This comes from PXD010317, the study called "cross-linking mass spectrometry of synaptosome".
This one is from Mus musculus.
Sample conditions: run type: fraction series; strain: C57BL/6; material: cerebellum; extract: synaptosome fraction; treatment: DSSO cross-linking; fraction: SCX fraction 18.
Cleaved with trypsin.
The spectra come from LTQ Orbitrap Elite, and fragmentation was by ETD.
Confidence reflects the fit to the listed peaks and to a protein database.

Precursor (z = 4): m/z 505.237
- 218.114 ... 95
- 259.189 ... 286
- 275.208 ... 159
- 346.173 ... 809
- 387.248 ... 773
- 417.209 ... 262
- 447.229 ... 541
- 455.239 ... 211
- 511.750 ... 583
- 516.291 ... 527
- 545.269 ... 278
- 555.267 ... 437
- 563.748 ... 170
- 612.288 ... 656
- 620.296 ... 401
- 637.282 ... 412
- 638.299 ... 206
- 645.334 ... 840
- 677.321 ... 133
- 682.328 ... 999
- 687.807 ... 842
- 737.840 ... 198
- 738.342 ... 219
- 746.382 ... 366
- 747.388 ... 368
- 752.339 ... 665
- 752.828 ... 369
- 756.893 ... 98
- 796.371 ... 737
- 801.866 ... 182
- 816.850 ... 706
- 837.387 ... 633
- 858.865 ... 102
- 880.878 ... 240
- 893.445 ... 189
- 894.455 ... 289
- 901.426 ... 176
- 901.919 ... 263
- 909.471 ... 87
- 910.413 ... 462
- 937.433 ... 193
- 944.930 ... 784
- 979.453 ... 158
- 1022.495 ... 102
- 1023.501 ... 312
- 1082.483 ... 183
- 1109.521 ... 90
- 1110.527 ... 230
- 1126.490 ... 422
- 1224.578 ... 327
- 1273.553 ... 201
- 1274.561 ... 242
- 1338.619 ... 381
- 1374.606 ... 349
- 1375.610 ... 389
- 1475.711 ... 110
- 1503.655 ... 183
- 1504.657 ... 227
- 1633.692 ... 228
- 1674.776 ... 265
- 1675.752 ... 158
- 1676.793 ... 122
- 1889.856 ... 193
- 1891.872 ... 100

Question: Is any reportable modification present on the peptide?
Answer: Nope.

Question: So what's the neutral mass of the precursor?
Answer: Neutral mass = 4 × (m/z − 1.00728) = 2016.919 Da.

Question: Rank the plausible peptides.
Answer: EAQAQHNNSEFTEEQKK - very strong, 99%

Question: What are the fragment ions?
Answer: [(275.208, "y2 +KK"), (909.471, "y7"), (259.189, "z2 +KK"), (387.248, "z3 +Q"), (516.291, "z4 +E"), (645.334, "z5 +E"), (746.382, "z6 +T"), (893.445, "z7 +F"), (447.229, "z7(2+)"), (1022.495, "z8 +E"), (511.750, "z8(2+)"), (1109.521, "z9 +S"), (555.267, "z9(2+)"), (612.288, "z10(2+) +N"), (737.840, "z12(2+) +HN"), (801.866, "z13(2+) +Q"), (837.387, "z14(2+) +A"), (218.114, "c2 +EA"), (346.173, "c3 +Q"), (417.209, "c4 +A"), (545.269, "c5 +Q"), (682.328, "c6 +H"), (796.371, "c7 +N"), (910.413, "c8 +N"), (1126.490, "c10 +SE"), (563.748, "c10(2+)"), (1273.553, "c11 +F"), (637.282, "c11(2+)"), (1374.606, "c12 +T"), (687.807, "c12(2+)"), (1503.655, "c13 +E"), (816.850, "c14(2+) +E"), (880.878, "c15(2+) +Q"), (944.930, "c16(2+) +K"), (747.388, "z6+1"), (894.455, "z7+1"), (1023.501, "z8+1"), (1110.527, "z9+1"), (1224.578, "z10+1"), (1338.619, "z11+1"), (1674.776, "z14+1"), (738.342, "z12(2+) M+1"), (1274.561, "c11 M+1"), (1375.610, "c12 M+1"), (1504.657, "c13 M+1")]

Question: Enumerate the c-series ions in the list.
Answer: c2, c3, c4, c5, c6, c7, c8, c10, c11, c12, c13, c14, c15 and c16.

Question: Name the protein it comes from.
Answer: Axin interactor, dorsalization-associated protein (Aida, Q8C4Q6), residues 45 to 61.